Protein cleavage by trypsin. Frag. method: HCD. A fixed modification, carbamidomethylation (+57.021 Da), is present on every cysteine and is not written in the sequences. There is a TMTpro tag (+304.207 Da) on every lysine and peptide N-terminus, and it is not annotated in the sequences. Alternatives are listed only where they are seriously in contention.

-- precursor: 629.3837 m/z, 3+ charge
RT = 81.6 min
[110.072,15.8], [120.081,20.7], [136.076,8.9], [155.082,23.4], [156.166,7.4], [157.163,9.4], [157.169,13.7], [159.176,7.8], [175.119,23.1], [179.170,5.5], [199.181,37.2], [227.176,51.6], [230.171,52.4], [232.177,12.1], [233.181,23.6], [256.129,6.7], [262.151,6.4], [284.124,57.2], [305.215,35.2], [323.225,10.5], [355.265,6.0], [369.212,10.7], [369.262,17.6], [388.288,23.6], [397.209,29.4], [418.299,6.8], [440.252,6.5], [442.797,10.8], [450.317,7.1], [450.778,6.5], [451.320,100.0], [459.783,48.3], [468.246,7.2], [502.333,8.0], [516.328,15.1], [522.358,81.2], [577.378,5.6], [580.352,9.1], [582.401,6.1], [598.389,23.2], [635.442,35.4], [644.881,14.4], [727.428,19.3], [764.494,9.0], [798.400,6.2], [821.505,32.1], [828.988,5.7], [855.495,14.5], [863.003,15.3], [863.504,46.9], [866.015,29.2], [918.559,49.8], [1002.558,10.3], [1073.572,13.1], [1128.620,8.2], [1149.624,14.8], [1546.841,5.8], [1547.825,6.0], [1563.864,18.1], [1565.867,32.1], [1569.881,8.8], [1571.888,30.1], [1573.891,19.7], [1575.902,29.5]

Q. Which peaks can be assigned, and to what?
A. [(120.081, "imm. F"), (305.215, "tag ion"), (369.262, "b1++"), (442.797, "b2++"), (451.320, "y1"), (516.328, "b3++"), (598.389, "y2"), (644.881, "b5++"), (727.428, "y3"), (855.495, "y4"), (1002.558, "y5"), (1149.624, "y6")]

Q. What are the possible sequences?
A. KFFQEFK [almost certain]

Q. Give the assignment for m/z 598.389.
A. For m/z 598.389, the assignment is y2: the last 2 residues (FK), charge 1+.